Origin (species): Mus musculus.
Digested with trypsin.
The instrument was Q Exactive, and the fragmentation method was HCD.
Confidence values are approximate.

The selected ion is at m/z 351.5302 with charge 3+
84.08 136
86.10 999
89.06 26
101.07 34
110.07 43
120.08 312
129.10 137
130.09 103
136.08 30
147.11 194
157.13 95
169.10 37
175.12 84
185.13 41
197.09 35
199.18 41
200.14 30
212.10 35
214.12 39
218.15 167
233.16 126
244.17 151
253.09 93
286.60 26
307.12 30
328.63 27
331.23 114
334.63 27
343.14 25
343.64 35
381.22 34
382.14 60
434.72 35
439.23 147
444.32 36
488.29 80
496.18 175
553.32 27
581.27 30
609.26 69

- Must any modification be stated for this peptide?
  Nope.

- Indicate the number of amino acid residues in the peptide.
  Length: 9 residues.

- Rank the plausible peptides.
  DHENIIIAK [0.99]

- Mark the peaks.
  immonium L/I = 86.10; y1 = 147.11; b4 = 496.18; y2 = 218.15; y1-H2O = 129.10; immonium K-NH3 = 84.08; y3 = 331.23; y1-NH3 = 130.09; internal-IA-CO = 157.13; b2 = 253.09; b5 = 609.26; b3 = 382.14; immonium H = 110.07; internal-IA = 185.13; y4 = 444.32; y2-H2O = 200.14; a5 = 581.27